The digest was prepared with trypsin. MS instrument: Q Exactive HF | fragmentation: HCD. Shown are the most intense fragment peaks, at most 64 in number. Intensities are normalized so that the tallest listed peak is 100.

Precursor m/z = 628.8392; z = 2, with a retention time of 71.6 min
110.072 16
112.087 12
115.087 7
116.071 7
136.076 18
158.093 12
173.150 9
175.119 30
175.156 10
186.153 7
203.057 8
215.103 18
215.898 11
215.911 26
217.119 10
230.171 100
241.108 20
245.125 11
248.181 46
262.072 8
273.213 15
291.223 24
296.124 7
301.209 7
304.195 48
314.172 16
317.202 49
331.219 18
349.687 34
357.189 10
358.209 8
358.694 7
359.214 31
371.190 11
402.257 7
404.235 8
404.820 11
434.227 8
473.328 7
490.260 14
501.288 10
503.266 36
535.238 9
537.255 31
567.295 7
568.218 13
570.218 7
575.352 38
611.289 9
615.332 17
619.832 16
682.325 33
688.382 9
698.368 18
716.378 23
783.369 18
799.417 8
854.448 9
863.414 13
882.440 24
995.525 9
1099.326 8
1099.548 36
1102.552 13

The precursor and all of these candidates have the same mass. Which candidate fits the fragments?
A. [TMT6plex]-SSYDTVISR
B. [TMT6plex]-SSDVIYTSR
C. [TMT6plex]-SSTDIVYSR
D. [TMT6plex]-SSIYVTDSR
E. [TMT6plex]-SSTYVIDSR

Best fit: A
Ion types: b and y; matched: 9 for A, 4 for B, 4 for C, 4 for D and 5 for E.

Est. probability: 99%
Annotated peaks: immonium R-NH3 at 112.087 | immonium Y at 136.076 | y1-NH3 at 158.093 | y1 at 175.119 | intact tag at 230.171 | y2-NH3 at 245.125 | b1 at 317.202 | y3-NH3 at 358.209 | b2 at 404.235 | b3 at 567.295 | y5 at 575.352 | prec-H2O²⁺ at 619.832 | b4 at 682.325 | b5 at 783.369 | a6 at 854.448 | b6 at 882.440 | b7 at 995.525